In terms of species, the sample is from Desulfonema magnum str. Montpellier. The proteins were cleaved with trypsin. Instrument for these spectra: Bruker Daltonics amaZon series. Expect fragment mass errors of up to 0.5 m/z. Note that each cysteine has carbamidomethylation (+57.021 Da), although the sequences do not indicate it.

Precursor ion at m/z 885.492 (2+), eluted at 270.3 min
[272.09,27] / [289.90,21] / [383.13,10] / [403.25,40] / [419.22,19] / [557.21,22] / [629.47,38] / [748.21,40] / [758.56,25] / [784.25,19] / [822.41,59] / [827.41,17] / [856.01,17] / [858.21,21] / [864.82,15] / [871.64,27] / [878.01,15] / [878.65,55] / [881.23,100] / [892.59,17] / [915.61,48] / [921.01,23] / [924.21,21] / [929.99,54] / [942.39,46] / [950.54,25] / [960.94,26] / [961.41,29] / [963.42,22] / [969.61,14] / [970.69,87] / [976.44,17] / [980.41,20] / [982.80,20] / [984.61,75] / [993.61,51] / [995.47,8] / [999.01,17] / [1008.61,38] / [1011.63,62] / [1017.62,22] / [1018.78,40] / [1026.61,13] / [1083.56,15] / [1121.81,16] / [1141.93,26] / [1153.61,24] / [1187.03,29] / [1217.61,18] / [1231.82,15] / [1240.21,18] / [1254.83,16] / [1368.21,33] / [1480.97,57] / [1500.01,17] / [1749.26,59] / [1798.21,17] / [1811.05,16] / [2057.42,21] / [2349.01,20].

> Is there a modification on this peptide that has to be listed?
Negative.

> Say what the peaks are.
y3 +LDR = 403.25, y5 +II = 629.47, y6 +E = 758.56, y7 +I = 871.64, y8 +V = 970.69, b12 = 1254.83, b14 +IL = 1480.97, b10-NH3 = 995.47, a10 = 984.61

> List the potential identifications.
AANMALDIVIEIILDR (0.99)